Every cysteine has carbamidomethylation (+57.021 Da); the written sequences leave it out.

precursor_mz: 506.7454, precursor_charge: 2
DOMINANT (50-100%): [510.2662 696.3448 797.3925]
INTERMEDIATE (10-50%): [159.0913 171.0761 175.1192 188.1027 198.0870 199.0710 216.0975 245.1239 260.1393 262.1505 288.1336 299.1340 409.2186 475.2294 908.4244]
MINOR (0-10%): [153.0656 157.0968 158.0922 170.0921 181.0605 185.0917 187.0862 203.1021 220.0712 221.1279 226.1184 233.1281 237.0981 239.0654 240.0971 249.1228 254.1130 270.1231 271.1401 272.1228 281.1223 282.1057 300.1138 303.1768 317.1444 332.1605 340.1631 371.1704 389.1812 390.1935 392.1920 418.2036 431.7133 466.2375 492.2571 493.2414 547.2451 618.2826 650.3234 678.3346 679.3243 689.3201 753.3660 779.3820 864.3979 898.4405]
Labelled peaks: {"y1-NH3": 158.0922, "Imm-W": 159.0913, "y1": 175.1192, "int(TT-H2O)": 185.0917, "a2": 188.1027, "b2-H2O": 198.0870, "b2-NH3": 199.0710, "int(TT)": 203.1021, "b2": 216.0975, "int(TF-CO)": 221.1279, "y2-NH3": 245.1239, "int(TF)": 249.1228, "int(TW-CO)": 260.1393, "y2": 262.1505, "int(TW-H2O)": 270.1231, "int(TW)": 288.1336, "b3-H2O": 299.1340, "b3": 317.1444, "y5-NH3++": 340.1631, "int(TTW-H2O)": 371.1704, "int(TTW)": 389.1812, "y6-H2O++": 390.1935, "y3-NH3": 392.1920, "y3": 409.2186, "y4-H2O": 492.2571, "y4-NH3": 493.2414, "y4": 510.2662, "y5-H2O": 678.3346, "y5-NH3": 679.3243, "y5": 696.3448, "y6-H2O": 779.3820, "y6": 797.3925, "y7": 898.4405}
Match: NTTWTFSR
P(correct): 99%
Modifications: none; Elemental formula: C45H65N13O14; Calculated mass: 1011.4774 Da; Precursor mass error: -1.1 ppm; Explained intensity: 77%; Bonds covered: 7 of 7; Protein match: Glutamate/glutamine/aspartate/asparagine ABC transporter, periplasmic substrate-binding protein (SPO0519, Q5LW24); Residues: 143-150; Organism: Ruegeria pomeroyi; Neutral mass: 1011.476 Da; Residues whose order the peaks leave open: none
Likely also present: STPYAAQLAAEDAGR (3+, m/z 507.58): y3 303.1768, y4 418.2036, y5 547.2451, y6 618.2826, y7 689.3201

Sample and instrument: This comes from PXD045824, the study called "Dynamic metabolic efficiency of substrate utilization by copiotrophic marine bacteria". Species in the dataset: Alteromonas macleodii and Ruegeria pomeroyi DSS-3. Conditions of this sample: strain: DSS-3; material: cells; medium: acetate. The peptides come from proteins digested with trypsin. Spectrometer: Orbitrap Fusion.